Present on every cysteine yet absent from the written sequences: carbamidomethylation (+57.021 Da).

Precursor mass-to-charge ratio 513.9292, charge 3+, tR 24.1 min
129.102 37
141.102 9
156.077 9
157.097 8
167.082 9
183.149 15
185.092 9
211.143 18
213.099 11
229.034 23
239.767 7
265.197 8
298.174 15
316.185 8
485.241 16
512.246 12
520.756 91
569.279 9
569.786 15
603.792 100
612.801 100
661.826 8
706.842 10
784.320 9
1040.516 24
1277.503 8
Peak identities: 316.185 = y_3; 129.102 = b_2^2+; 485.241 = b_10^2+; 1040.516 = b_11; 520.756 = b_11^2+; 569.279 = b_12^2+; 612.801 = b_13^2+; 298.174 = y_3-H2O; 512.246 = b_11-NH3^2+; 603.792 = b_13-H2O^2+; 157.097 = int(PS-CO); 167.082 = int(PS-H2O); 183.149 = int(PL-CO); 185.092 = int(PS); 211.143 = int(PL)
Top hit: KKPGNNEGSGAPSPLS [90%]
Modified residues: none | Monoisotopic mass: 1538.7689 Da | Intensity explained: 80% | Backbone bonds with an ion: 5 of 15 | Taxon: Homo sapiens | Precursor neutral mass: 1538.766 Da | Residues whose order the peaks leave open: P3-G10, P14-S16

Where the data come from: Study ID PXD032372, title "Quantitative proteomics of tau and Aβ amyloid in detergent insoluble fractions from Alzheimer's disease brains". Biological source: Homo sapiens. Sample details: material: frontal cortex; clinical group: Alzheimer's disease. Proteolytic enzyme: Lys-N. Mass spectrometer Orbitrap Eclipse, fragmentation HCD.